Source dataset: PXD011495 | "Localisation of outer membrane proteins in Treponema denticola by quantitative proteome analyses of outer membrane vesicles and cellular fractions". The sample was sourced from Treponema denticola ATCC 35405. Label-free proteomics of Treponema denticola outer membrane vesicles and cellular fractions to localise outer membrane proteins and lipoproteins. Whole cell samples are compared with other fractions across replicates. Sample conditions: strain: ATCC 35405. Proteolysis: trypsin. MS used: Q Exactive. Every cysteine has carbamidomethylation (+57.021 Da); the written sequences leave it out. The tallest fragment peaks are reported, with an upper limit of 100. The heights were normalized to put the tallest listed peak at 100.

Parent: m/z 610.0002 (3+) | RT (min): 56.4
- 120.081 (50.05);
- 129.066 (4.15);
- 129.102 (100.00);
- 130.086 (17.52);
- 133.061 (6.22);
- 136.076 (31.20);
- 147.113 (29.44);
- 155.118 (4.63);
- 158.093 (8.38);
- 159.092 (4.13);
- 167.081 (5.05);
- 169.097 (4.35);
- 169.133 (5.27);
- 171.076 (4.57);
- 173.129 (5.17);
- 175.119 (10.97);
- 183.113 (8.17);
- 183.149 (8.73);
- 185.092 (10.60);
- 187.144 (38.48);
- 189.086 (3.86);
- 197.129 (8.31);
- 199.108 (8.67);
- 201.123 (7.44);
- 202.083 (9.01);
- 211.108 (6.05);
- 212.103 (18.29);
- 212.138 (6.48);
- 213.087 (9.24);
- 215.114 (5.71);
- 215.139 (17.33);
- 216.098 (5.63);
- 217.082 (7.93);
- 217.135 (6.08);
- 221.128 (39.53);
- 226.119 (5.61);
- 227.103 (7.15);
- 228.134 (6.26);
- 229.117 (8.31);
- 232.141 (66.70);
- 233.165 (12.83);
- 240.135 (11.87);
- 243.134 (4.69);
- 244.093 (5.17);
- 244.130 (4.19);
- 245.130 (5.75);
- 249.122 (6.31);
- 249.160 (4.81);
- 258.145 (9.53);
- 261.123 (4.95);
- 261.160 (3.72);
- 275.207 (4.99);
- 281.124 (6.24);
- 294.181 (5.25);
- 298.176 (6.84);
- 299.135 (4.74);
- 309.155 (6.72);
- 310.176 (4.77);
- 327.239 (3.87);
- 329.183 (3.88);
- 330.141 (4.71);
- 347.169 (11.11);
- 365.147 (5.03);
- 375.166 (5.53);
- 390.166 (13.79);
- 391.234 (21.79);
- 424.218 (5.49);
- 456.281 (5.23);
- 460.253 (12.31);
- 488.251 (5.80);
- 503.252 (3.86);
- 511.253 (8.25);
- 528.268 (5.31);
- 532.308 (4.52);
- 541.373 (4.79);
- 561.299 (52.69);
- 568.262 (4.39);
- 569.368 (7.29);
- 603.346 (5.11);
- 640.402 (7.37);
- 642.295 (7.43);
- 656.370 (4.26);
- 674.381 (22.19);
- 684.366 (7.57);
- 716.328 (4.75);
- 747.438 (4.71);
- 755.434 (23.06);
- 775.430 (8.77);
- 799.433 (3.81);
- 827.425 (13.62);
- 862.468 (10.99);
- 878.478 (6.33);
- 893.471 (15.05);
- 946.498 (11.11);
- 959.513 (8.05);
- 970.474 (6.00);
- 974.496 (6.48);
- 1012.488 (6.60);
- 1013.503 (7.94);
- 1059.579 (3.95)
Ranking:
1. KVVEIADPNSTITIDGR (0.99)
Mods: none
Theoretical neutral mass: 1826.9738 Da
Cleavages seen: 13 of 16
Protein's organism: Treponema denticola
What each peak is: 155.118 is b3-H2O++, 158.093 is y1-NH3, 175.119 is y1, 215.114 is y2-NH3, 232.141 is y2, 281.124 is internal-PNS-H2O, 299.135 is internal-PNS, 327.239 is b3, 329.183 is y6-NH3++, 330.141 is y3-NH3, 347.169 is y3, 456.281 is b4, 460.253 is y4, 541.373 is a5, 561.299 is y5, 569.368 is b5, 640.402 is b6, 656.370 is y6-H2O, 674.381 is y6, 755.434 is b7, 775.430 is y7, 827.425 is b16++, 862.468 is y8